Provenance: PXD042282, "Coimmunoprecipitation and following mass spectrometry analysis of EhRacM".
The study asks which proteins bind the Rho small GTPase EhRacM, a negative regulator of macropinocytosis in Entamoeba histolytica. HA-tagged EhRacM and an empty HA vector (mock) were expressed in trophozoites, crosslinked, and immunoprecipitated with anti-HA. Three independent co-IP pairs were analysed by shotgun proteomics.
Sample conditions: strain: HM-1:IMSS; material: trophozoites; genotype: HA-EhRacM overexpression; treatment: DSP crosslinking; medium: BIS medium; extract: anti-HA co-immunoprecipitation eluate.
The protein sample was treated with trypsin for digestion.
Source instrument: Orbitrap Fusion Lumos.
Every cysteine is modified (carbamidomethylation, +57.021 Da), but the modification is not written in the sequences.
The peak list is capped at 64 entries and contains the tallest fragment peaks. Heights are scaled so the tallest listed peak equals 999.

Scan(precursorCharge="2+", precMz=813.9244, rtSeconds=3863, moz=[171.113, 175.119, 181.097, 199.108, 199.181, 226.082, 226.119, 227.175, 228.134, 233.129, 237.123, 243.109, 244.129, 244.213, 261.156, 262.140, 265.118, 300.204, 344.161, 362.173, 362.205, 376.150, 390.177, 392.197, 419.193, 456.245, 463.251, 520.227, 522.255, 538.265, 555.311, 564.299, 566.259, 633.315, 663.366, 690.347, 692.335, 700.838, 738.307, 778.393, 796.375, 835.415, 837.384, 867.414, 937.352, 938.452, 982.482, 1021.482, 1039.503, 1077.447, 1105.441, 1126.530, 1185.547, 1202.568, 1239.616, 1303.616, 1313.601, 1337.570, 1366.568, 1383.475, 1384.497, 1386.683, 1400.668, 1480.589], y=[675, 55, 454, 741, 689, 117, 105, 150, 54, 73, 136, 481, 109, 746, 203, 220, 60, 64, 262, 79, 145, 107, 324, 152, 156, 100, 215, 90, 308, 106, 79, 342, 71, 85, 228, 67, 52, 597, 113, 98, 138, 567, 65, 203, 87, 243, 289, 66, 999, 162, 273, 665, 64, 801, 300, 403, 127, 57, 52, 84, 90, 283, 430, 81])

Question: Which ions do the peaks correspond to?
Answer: y2 (261.156); y3 (362.205); y4 (463.251); y5 (564.299); y6 (663.366); y7 (778.393); y8 (835.415); y9 (982.482); y10 (1039.503); y11 (1202.568); y12 (1303.616); y13 (1400.668); y13(2+) (700.838); b2 (227.175); y2-NH3 (244.129); y11-NH3 (1185.547); a2 (199.181); internal-PT-CO (171.113); internal-PT-H2O (181.097); internal-PT (199.108); internal-TY-CO (237.123); internal-TY (265.118); internal-PTY-H2O (344.161); internal-PTY (362.173); internal-PTYG (419.193); internal-PTYGF (566.259)

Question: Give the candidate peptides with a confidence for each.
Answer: {"LIPTYGFGDVTTTNK": 0.99}
Looks chimeric with: NQFISTAAYLGQCR, charge 2, m/z 814.90; its peaks: y1 (175.119); b2 (243.109); b3 (390.177); y4 (520.227); y5 (633.315); y6 (796.375); y7 (867.414); y8 (938.452); y10 (1126.530); y11 (1239.616); y12 (1386.683)